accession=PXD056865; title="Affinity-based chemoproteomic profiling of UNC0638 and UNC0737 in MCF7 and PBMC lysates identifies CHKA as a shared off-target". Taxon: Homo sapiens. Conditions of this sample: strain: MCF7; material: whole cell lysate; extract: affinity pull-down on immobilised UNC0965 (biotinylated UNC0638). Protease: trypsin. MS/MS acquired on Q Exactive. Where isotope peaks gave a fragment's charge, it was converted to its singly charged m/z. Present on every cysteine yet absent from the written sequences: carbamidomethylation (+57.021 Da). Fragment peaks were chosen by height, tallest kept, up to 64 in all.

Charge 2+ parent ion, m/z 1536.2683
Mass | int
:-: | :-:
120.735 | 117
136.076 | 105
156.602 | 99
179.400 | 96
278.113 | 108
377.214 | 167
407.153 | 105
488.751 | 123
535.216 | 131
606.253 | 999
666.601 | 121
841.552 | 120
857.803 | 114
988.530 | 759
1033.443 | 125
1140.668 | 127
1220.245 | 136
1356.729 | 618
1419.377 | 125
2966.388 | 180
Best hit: (carb)-AYEQALQYSPYGSTLPASLPLGSASVTTR [40%]
Observed mass: 3070.522 Da
Ion assignments: b5 (606.25), y10 (988.53), y3 (377.21), b4 (535.22), b2 (278.11), immonium Y (136.08), b3 (407.15)